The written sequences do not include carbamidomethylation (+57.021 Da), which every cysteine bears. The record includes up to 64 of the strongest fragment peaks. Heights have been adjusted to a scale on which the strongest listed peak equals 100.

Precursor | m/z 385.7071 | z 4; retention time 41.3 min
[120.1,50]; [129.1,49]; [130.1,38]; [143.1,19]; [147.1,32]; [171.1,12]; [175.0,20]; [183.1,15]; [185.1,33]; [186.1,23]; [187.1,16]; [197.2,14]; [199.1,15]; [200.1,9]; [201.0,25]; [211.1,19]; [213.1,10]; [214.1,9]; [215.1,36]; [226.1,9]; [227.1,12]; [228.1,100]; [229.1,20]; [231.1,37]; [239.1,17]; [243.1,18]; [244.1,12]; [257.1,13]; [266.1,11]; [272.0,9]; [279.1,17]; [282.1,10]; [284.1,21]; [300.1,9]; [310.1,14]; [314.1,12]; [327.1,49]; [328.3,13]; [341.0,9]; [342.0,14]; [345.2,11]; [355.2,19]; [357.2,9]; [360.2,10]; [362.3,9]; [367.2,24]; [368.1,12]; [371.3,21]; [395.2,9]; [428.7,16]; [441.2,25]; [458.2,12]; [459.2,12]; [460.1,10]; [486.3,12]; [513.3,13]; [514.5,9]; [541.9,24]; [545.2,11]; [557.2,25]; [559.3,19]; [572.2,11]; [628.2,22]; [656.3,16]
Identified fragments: 147.1 is y1, 284.1 is y2, 513.3 is y4, 628.2 is y5, 371.3 is y6++, 428.7 is y7++, 486.3 is y8++, 228.1 is b2, 327.1 is b3, 129.1 is y1-H2O, 266.1 is y2-H2O, 367.2 is y3-H2O, 310.1 is b3-NH3
Peptide matches:
  LNVLEDDLDKTHK: 99%
Modified residues: none | Calculated mass: 1538.7940 Da | Error: +3.4 ppm | Explained intensity: 31% | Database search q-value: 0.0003 | Precursor neutral mass: 1538.799 Da | Residues the ladder does not order: L1-N2, L4-E5, K10-T11

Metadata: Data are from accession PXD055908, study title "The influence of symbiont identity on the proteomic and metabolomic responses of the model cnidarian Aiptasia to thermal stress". Biological source: Exaiptasia diaphana. The sample: material: host tissue fraction (symbionts removed). The protein sample was treated with trypsin for digestion. Acquisition: HCD on Orbitrap Fusion Lumos. The fragment scans are low resolution (about ±0.5 m/z).